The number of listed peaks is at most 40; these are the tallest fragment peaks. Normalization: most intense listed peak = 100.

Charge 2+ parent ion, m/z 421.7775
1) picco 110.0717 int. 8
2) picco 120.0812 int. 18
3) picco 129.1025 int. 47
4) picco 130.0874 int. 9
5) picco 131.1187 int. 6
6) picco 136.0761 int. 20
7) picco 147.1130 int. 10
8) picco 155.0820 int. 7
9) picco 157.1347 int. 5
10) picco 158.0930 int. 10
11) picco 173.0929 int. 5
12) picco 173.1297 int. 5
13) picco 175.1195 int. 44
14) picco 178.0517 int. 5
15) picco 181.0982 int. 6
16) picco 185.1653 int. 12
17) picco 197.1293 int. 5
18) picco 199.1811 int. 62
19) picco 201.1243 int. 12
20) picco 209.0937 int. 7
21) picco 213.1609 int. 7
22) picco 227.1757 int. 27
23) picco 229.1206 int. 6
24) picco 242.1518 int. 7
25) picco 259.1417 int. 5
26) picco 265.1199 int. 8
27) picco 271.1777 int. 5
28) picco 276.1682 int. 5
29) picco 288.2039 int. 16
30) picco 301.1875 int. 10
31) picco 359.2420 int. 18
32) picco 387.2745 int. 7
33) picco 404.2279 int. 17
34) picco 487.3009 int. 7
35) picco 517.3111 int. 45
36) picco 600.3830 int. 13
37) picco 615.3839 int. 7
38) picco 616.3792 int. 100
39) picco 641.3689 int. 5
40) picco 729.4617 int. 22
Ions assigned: {"175.1195": "y1 +R", "276.1682": "y2 +T", "404.2279": "y3 +Q", "517.3111": "y4 +L", "616.3792": "y5 +V", "729.4617": "y6 +L", "227.1757": "b2 +LL", "158.0930": "y1-NH3", "259.1417": "y2-NH3", "199.1811": "a2", "185.1653": "internal LV-CO", "213.1609": "internal LV", "242.1518": "internal LQ"}
Top candidate: LLVLQTR, secure
Error: +2.3 ppm
Cleavages seen: 6 of 6
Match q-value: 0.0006
Protein match: A-kinase anchor protein 9 (AKAP9, Q99996)
Protein positions: 1270-1276
Organism: Homo sapiens
Order taken from the database: none

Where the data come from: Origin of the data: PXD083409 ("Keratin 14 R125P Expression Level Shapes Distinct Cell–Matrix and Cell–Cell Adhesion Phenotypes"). Sample species: Homo sapiens. Conditions of this sample: material: integrin adhesion complexes from keratinocytes; time: 72 h culture; extract: DTBP-crosslinked integrin adhesion complex isolation, in-gel trypsin digestion. Enzyme: trypsin. Recorded on Q Exactive HF.